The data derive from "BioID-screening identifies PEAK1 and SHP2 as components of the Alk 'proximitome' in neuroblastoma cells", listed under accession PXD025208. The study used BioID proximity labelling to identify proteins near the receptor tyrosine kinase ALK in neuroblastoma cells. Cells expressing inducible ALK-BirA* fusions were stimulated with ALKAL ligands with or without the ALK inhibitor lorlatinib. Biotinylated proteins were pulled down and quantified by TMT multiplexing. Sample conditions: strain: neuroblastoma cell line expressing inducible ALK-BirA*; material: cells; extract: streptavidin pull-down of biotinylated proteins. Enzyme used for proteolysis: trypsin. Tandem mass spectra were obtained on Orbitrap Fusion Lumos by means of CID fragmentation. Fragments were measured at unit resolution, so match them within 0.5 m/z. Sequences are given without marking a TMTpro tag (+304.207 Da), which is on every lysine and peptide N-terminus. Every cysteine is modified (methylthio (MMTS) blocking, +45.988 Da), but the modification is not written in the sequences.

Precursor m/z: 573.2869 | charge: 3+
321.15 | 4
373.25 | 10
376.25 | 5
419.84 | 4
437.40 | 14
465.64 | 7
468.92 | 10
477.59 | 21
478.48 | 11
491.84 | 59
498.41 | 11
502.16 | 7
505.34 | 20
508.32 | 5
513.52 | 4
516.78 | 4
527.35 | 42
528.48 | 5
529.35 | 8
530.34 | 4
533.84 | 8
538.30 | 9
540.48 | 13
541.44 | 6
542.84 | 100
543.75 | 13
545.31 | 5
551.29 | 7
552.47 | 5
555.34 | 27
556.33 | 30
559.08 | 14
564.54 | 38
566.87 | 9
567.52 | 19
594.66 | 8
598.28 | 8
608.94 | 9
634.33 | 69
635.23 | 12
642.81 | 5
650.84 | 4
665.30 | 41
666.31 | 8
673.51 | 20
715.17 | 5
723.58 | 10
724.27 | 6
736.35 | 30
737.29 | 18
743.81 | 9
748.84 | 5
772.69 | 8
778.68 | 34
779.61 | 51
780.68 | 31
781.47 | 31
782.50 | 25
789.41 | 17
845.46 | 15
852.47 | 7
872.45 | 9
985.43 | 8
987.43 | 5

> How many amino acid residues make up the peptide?
It has 13 residues.

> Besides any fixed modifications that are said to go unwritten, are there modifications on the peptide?
Negative.

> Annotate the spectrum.
m/z 542.84: y10²⁺
m/z 634.33: b3
m/z 491.84: b7²⁺
m/z 527.35: b8²⁺
m/z 665.30: y5
m/z 736.35: y6
m/z 673.51: b10²⁺
m/z 505.34: b2
m/z 567.52: parent-H2O³⁺
m/z 737.29: y6 iso1
m/z 845.46: b6
m/z 437.40: y7²⁺
m/z 635.23: b3 iso1
m/z 373.25: y3
m/z 608.94: b9²⁺
m/z 598.28: y11-H2O²⁺
m/z 533.84: y10-H2O²⁺
m/z 666.31: y5 iso1
m/z 502.16: y4
m/z 465.64: y8²⁺
m/z 376.25: b1
m/z 987.43: y9

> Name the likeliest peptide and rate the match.
1. AEEPGGHAYETPR, confident, 99%